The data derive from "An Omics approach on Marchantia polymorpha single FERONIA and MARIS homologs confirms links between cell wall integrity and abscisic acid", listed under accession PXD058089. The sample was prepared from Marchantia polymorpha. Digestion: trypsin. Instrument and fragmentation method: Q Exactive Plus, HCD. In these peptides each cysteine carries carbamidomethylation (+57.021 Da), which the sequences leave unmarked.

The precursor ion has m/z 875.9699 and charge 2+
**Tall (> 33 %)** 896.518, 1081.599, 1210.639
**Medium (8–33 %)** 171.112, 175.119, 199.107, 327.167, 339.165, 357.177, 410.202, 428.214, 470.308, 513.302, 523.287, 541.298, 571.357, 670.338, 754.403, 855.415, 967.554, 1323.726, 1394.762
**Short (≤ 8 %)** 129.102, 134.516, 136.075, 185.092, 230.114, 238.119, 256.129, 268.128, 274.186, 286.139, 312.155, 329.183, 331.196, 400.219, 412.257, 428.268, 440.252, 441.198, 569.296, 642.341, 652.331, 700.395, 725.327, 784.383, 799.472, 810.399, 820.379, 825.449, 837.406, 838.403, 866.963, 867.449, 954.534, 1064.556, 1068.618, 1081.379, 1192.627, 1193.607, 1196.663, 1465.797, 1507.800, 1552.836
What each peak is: 171.112 is a2, 175.119 is y1, 185.092 is internal-PS, 199.107 is b2, 230.114 is internal-SAA, 238.119 is internal-PSA-H2O, 256.129 is internal-PSA, 268.128 is b3-H2O, 274.186 is y2, 286.139 is b3, 327.167 is internal-PSAA, 329.183 is a4, 339.165 is b4-H2O, 357.177 is b4, 400.219 is a5, 410.202 is b5-H2O, 428.214 is b5, 440.252 is y8-NH3^2, 470.308 is y4, 513.302 is a6, 523.287 is b6-H2O, 541.298 is b6, 569.296 is internal-PSAALE, 571.357 is y5, 642.341 is a7, 652.331 is b7-H2O, 670.338 is b7, 700.395 is y6, 784.383 is b8, 799.472 is y7, 825.449 is y16^2, 837.406 is b9-H2O, 855.415 is b9, 866.963 is parent-H2O^2, 867.449 is parent-NH3^2, 896.518 is y8, 967.554 is y9, 1081.599 is y10, 1192.627 is y11-H2O, 1193.607 is y11-NH3, 1210.639 is y11, 1323.726 is y12, 1394.762 is y13, 1465.797 is y14, 1552.836 is y15
Putative peptide: TPSAALENAPVETPVVR (confidence 0.99)
PTMs: none | Elemental formula: C76H127N21O26 | Monoisotopic mass: 1749.9261 Da | Intensity explained: 89% | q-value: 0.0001 | Observed mass: 1749.925 Da